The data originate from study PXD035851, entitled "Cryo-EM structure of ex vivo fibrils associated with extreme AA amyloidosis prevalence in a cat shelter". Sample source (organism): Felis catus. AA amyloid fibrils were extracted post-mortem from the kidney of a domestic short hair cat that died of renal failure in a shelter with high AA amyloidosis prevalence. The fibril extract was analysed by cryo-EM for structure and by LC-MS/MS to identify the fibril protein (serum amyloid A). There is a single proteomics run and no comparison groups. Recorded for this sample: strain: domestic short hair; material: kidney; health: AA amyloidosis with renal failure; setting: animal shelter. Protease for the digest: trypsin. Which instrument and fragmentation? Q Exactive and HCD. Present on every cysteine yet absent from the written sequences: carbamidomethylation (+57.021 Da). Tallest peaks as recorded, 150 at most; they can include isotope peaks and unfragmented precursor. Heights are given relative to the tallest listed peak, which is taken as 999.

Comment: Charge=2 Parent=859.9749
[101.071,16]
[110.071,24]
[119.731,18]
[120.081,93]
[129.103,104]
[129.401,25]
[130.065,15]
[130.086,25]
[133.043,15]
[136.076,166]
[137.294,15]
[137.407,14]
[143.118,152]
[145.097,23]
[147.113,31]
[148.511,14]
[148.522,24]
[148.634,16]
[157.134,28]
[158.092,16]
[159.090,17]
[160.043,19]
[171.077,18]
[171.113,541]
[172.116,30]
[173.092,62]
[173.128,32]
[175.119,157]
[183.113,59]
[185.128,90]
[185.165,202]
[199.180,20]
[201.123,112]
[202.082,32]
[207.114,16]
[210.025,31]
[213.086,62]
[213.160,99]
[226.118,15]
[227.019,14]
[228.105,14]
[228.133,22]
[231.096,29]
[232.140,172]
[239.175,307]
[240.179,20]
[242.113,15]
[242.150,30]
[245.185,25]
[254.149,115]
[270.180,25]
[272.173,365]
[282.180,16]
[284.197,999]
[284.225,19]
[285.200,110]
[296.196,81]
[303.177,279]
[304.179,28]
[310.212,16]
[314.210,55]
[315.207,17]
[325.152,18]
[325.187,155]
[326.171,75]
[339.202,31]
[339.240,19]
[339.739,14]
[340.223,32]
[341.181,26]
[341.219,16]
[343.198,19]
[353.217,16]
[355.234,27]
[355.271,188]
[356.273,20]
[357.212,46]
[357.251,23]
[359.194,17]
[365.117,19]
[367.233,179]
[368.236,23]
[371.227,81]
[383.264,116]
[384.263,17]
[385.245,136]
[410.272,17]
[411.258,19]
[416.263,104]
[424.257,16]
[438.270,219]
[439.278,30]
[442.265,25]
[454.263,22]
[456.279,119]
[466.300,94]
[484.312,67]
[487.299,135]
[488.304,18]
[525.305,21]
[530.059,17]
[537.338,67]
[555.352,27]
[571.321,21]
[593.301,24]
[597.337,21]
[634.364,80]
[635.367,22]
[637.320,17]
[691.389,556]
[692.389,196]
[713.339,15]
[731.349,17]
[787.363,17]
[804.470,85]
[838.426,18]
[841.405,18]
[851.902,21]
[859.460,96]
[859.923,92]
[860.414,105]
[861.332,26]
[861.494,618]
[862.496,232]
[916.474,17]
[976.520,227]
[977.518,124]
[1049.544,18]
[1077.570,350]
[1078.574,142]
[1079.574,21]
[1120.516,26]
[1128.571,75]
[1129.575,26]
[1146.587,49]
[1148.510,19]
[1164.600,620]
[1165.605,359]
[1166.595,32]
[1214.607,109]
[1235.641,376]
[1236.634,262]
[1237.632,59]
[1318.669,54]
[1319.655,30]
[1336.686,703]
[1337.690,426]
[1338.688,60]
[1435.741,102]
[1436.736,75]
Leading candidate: VALVTASTDGIGFAIAGR
Probability correct: 99%
Close rivals: none
Modifications: none; Formula: C76H127N21O24; Share of listed intensity explained: 66%; Bond coverage: 15 of 17; Species: Felis catus; Observed mass: 1717.935 Da
Fragment assignments:
284.197 b(3)
1336.686 y(14)
1164.600 y(12)
691.389 y(7)
171.113 b(2)
1337.690 y(14) iso1
1235.641 y(13)
1165.605 y(12) iso1
1077.570 y(11)
303.177 y(3)
1236.634 y(13) iso1
976.520 y(10)
185.165 internal-LV-CO
692.389 y(7) iso1
355.271 a(4)
232.140 y(2)
175.119 y(1)
143.118 a(2)
1078.574 y(11) iso1
385.245 internal-ALVT
487.299 y(5)
977.518 y(10) iso1
383.264 b(4)
201.123 internal-VT
285.200 b(3) iso1
416.263 y(4)
1435.741 y(15)
213.160 internal-LV
466.300 b(5)-H2O
120.081 immonium F
185.128 internal-AL
804.470 y(8)
296.196 internal-LVT-H2O
634.364 y(6)
1436.736 y(15) iso1
484.312 b(5)
537.338 b(6)-H2O
173.092 internal-TA
1338.688 y(14) iso2
183.113 internal-VT-H2O
1237.632 y(13) iso2
314.210 internal-LVT
1318.669 y(14)-H2O
1146.587 y(12)-H2O
173.128 internal-VT-CO
242.150 internal-IAG
1319.655 y(14)-NH3
172.116 b(2) iso1
304.179 y(3) iso1
157.134 internal-AL-CO
555.352 b(6)
145.097 internal-TA-CO
635.367 y(6) iso1
228.133 internal-GIG
1079.574 y(11) iso2
356.273 a(4) iso1
488.304 y(5) iso1
359.194 internal-VTAS
158.092 y(1)-NH3